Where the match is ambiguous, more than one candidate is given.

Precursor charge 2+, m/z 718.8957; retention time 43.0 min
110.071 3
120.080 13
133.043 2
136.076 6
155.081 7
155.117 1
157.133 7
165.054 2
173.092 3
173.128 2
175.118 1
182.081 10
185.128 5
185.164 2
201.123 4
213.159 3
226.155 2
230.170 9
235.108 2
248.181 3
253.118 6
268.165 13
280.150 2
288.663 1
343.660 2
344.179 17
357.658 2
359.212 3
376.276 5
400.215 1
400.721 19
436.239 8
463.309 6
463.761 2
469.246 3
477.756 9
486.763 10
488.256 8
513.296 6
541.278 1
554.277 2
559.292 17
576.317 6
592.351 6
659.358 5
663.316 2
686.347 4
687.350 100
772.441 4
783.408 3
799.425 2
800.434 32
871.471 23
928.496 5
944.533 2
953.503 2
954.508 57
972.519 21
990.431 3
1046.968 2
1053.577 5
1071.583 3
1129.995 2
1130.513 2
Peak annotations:
182.081: y1+
253.118: y2+
359.212: b1+
488.256: b2+
559.292: b3+
687.350: b4+
800.434: b5+
871.471: b6+
972.519: b7+
1071.583: b8+
235.108: y2-H2O+
541.278: b3-H2O+
783.408: b5-NH3+
954.508: b7-H2O+
1053.577: b8-H2O+
659.358: a4+
772.441: a5+
155.081: internal AT-H2O
157.133: internal LA-CO
173.092: internal AT
173.128: internal TV-CO
185.128: internal LA
185.164: internal VL-CO
201.123: internal TV
213.159: internal VL
136.076: imm(Y)
230.170: intact tag
Call: (tmt)-EEAQLATVLAY - high, 99%
Modified residues: a TMT 6/10/11-plex tag on the N-terminus
Chemical formula: C62[13C]4H106N13[15N]O21
Theoretical neutral mass: 1435.7762 Da
Error: +0.5 ppm
Explained intensity: 67%
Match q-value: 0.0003
Protein match: Beta-1,4-glucuronyltransferase 1 (B4GAT1, O43505)
Location: 130-140
Protein's organism: Homo sapiens
Residues the ladder does not order: none

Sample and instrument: The sample under study is from Homo sapiens. The study characterizes the vitreous proteome and phosphoproteome of patients with idiopathic epiretinal membrane, compared with patients with idiopathic macular hole as controls, to find fibrosis-related biomarkers and therapeutic targets. Samples were TMT-labelled and pooled, with parallel reaction monitoring used for verification. Experimental condition: material: vitreous humor. Digestion was done with trypsin. Fragmentation: HCD; instrument: Orbitrap Exploris 480.